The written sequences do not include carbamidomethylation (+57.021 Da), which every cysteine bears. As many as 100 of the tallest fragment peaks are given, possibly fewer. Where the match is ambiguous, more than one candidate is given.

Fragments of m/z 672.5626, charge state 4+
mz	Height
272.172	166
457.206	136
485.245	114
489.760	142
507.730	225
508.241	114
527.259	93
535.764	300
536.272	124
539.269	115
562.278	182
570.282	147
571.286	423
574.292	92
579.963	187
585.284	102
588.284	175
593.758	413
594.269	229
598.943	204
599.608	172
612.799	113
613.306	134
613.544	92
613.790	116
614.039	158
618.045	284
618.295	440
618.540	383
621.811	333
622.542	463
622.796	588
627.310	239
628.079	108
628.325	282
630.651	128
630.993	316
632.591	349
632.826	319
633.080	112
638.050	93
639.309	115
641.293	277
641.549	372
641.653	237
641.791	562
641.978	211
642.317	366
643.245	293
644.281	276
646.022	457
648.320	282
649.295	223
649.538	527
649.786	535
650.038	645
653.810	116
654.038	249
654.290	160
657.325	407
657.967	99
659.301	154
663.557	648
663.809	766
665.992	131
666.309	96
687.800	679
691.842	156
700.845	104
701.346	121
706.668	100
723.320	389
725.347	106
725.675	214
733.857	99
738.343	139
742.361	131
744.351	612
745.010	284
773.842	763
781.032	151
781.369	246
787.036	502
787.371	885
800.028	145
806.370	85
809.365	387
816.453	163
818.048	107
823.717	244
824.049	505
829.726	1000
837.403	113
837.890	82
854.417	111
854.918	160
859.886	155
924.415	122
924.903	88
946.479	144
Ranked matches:
  AEQQGGLRETATASTGDSHYPEEPR: 0.99
Formula: C110H171N35O44
Calculated mass: 2686.2219 Da
Backbone bonds with an ion: 15 of 24
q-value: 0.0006
Source protein: Sperm-associated antigen 1 (Spag1, Q80ZX8)
Residues the ladder does not order: A1-E2, G6-R8, G16-D17, S18-Y20, P21-E23, P24-R25
Annotated peaks:
- y2, 272.172
- b4, 457.206
- b9 2+, 485.245
- y8 2+, 507.730
- b10-NH3 2+, 527.259
- b10 2+, 535.764
- b11-H2O 2+, 562.278
- b11 2+, 571.286
- y10 2+, 593.758
- b12-H2O 2+, 612.799
- b12-NH3 2+, 613.306
- b12 2+, 621.811
- y23 4+, 622.542
- y23 4+ 13C, 622.796
- y5, 627.310
- y11 2+, 644.281
- b13-H2O 2+, 648.320
- b13 2+, 657.325
- b7-H2O, 666.309
- y12 2+, 687.800
- b14-H2O 2+, 691.842
- b14 2+, 700.845
- b14 2+ 13C, 701.346
- y13 2+, 723.320
- y20 3+, 725.347
- y20 3+ 13C, 725.675
- b15-H2O 2+, 742.361
- y21 3+, 744.351
- y14 2+, 773.842
- y22 3+, 787.036
- y22 3+ 13C, 787.371
- y15 2+, 809.365
- y23 3+, 829.726
- b17 2+, 837.403
- y16 2+, 859.886
- y17 2+, 924.415

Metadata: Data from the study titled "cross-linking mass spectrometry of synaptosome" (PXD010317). This one is from Mus musculus. Sample conditions: run type: fraction series; strain: C57BL/6; material: cerebellum; extract: synaptosome fraction; treatment: DSSO cross-linking; fraction: SCX fraction 17. Proteolysis: trypsin. Instrument and fragmentation method: LTQ Orbitrap Elite, CID.